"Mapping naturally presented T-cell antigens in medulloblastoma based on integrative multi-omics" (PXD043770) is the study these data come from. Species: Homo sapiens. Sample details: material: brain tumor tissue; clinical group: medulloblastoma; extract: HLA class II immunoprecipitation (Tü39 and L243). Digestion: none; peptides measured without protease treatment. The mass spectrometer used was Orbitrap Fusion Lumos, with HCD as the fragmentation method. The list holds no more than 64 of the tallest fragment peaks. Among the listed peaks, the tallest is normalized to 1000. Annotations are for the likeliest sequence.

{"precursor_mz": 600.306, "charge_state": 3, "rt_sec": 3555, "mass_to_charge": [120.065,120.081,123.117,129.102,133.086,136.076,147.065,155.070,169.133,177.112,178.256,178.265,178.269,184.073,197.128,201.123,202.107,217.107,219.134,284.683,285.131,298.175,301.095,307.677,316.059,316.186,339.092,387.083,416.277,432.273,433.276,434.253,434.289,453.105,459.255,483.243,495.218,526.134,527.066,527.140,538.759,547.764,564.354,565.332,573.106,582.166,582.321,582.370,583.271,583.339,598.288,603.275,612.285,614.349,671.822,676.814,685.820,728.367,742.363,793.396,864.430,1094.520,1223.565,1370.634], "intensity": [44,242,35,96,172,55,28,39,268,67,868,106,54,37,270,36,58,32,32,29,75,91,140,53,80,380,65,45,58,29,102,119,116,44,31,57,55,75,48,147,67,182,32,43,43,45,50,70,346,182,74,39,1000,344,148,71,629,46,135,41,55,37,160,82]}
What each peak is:
  120.065 y1 +T
  219.134 y2 +V
  316.186 y3 +P
  793.396 b7
  864.430 b8 +A
  483.243 b9++ +T
  1094.520 b10 +E
  547.764 b10++
  1223.565 b11 +E
  612.285 b11++
  1370.634 b12 +F
  685.820 b12++
  742.363 b13++ +L
  201.123 y2-H2O
  298.175 y3-H2O
  538.759 b10-H2O++
  603.275 b11-H2O++
  676.814 b12-H2O++
  169.133 PV-CO internal
  197.128 PV internal
  120.081 immonium F
Suggested sequence: HGERAELATEEFLPVT
Certainty: 99%
Also possible: n/a
PTMs: none
Elemental formula: C79H123N21O27
Intensity explained: 47%
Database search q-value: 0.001
Source protein: 26S proteasome non-ATPase regulatory subunit 2 (PSMD2, Q13200)
Measured neutral mass: 1797.896 Da